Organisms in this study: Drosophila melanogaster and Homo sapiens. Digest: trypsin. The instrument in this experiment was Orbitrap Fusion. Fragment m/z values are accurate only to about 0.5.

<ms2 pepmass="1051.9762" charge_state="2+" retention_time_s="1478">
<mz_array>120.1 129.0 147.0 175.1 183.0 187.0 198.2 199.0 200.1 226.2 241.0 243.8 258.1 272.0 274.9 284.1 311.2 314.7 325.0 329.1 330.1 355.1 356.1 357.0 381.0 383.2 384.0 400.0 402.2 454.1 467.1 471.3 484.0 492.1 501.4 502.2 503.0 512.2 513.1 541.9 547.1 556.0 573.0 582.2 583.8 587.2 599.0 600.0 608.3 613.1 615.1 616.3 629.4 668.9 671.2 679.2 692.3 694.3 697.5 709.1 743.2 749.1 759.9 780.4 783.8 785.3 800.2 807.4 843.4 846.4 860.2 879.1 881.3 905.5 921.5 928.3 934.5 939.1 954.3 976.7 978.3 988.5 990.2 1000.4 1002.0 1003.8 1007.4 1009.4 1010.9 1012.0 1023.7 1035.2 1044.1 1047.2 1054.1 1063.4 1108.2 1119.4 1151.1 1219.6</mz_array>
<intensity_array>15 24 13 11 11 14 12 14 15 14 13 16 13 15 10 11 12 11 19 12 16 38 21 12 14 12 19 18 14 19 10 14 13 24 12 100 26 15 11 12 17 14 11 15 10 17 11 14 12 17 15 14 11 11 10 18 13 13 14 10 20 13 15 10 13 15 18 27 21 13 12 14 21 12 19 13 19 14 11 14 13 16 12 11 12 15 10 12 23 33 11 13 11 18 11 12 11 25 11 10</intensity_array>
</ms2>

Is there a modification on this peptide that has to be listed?
None.

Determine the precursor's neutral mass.
Taking the proton mass 1.00728 off the m/z and then multiplying by 2 gives 2101.938 Da.

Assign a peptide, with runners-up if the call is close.
AQEAAEEAALMEEDLPEEK
Confidence in the match: 99%

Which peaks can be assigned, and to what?
y1-H2O (129.0) | y1 (147.0) | b2-NH3 (183.0) | b2 (200.1) | b3-H2O (311.2) | b3 (329.1) | b4-NH3 (383.2) | b4 (400.0) | b5-NH3 (454.1) | b5 (471.3) | y4 (502.2) | y4 13C (503.0) | b6-H2O (582.2) | y5 (615.1) | b8 (800.2) | y8 (988.5) | y9 (1119.4)

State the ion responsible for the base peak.
That's y4 at m/z 502.2, in other words the last 4 residues (PEEK), charge 1+.